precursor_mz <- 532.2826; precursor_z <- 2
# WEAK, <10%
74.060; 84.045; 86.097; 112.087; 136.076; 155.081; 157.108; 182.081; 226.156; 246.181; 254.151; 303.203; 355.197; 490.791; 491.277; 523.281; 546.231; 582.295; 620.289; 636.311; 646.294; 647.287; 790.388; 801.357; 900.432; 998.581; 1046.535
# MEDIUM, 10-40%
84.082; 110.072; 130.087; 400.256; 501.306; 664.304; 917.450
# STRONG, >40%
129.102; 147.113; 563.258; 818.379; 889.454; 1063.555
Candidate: RYQDTPGVK, probability 99%
Mods: none | Backbone bonds with an ion: 5 of 8 | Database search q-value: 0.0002 | Precursor neutral mass: 1062.551 Da | Residues the ladder does not order: R1-D4
Peak assignments:
1063.56	prec
818.38	b7
563.26	b4
147.11	y1
129.10	y1-H2O
889.45	a8
664.30	b5
130.09	y1-NH3
84.08	Imm-K-NH3
917.45	b8
400.26	y4
501.31	y5
246.18	y2
155.08	internal PG
136.08	Imm-Y
254.15	internal PGV
801.36	b7-NH3
646.29	b5-H2O
790.39	a7
74.06	Imm-T
303.20	y3
546.23	b4-NH3
112.09	Imm-R-NH3
84.05	Imm-Q-NH3
636.31	a5
523.28	prec-H2O²⁺
355.20	internal TPGV

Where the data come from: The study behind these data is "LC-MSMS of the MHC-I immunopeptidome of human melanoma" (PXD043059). The sample was prepared from Homo sapiens. Protease: none. Acquired on orbitrap.